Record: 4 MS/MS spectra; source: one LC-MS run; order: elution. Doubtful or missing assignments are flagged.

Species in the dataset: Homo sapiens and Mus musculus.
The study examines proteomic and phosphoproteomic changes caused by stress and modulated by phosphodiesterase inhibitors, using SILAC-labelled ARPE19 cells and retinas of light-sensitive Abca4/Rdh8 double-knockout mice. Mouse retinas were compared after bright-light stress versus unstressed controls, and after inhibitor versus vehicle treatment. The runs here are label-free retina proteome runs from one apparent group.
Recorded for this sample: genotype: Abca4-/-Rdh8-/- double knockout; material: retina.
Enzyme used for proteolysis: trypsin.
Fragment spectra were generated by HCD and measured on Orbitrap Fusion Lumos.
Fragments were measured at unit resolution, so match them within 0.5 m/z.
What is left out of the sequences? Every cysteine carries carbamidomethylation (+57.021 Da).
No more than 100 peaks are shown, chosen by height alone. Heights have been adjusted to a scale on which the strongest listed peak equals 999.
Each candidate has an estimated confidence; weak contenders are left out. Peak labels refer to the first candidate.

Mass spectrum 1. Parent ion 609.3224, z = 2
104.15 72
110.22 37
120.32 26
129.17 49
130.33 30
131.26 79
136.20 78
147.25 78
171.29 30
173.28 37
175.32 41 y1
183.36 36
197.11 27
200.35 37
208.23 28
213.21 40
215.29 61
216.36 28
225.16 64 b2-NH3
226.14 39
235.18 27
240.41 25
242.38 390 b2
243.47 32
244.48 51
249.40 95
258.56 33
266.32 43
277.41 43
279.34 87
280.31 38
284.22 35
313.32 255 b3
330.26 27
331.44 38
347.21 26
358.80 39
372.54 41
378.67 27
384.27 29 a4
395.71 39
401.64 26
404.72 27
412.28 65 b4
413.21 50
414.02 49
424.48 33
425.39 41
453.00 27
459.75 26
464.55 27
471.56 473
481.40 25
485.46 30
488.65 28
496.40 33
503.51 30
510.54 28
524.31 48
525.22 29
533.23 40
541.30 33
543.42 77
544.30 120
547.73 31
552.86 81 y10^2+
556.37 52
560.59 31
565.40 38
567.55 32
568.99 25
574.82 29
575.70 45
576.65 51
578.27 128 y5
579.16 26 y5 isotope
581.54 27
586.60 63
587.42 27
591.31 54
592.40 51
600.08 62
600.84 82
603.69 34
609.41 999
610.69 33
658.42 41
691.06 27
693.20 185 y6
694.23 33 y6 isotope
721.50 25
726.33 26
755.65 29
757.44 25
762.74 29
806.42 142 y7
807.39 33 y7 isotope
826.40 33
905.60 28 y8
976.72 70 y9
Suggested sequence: IQAVIDSGVCR, probability 0.80

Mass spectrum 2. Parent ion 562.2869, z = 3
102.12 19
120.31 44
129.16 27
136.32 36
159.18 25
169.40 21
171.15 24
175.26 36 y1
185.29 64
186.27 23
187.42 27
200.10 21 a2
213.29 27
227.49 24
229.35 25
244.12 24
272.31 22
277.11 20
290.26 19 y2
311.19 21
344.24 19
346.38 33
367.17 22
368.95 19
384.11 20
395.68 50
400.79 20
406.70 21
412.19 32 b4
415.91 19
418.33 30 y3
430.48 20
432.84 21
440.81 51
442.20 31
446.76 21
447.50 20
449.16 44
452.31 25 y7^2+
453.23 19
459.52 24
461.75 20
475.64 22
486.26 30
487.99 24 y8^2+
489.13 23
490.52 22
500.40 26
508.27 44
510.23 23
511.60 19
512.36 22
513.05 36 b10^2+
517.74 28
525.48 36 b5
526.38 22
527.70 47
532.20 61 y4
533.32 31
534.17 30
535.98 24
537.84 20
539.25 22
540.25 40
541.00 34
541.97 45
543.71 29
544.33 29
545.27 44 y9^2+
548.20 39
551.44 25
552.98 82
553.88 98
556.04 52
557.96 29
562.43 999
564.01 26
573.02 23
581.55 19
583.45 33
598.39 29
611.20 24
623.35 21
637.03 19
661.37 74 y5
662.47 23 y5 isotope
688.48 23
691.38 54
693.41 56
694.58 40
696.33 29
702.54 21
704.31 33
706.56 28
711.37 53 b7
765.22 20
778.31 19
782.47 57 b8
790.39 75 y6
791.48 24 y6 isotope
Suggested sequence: QVIALADAIEENQDR, probability 0.99
Modified residues: none

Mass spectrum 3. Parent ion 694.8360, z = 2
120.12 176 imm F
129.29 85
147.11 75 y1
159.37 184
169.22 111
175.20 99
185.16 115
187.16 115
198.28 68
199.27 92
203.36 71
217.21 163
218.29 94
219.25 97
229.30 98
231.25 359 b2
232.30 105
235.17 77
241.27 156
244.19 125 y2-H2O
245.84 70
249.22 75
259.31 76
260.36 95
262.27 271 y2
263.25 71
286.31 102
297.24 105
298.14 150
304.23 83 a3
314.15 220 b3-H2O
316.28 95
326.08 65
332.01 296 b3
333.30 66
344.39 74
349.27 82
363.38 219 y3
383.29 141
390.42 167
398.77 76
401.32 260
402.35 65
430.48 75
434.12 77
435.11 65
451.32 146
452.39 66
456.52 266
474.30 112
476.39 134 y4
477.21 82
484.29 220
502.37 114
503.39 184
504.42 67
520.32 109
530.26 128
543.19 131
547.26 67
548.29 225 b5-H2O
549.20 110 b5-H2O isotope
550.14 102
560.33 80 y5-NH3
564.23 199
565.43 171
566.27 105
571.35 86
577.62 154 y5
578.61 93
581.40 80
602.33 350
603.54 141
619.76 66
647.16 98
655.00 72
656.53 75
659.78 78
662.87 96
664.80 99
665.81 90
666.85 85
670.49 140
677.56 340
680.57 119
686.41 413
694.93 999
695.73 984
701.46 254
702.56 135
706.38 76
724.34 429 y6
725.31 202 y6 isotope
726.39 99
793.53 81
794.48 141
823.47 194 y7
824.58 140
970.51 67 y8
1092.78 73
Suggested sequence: DDTSFVFTLTDK, probability 0.99
Modified residues: none

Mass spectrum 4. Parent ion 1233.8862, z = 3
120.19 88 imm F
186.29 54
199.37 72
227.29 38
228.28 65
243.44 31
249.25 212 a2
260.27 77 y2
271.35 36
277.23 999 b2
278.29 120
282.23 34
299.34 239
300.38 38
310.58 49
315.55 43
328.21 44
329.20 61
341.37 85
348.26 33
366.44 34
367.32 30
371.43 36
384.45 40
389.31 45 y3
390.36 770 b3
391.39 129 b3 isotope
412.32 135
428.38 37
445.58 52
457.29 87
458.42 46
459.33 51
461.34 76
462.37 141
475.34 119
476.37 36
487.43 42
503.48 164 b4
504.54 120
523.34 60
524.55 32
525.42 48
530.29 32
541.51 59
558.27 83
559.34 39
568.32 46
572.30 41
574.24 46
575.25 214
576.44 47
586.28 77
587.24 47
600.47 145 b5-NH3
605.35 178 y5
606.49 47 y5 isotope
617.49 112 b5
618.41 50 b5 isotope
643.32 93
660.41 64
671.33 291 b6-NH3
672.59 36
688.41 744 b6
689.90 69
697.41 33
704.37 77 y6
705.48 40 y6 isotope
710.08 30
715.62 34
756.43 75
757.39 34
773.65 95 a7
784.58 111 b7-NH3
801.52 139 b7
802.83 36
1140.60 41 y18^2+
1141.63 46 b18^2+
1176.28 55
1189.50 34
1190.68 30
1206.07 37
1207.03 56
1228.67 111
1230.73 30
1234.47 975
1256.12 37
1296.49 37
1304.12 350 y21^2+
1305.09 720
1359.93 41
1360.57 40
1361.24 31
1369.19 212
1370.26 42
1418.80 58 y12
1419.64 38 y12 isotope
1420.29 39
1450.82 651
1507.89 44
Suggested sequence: FEIINAIYEPTEEECEWKPDEEDEVSEELK, probability 0.99
Modified residues: only the fixed ones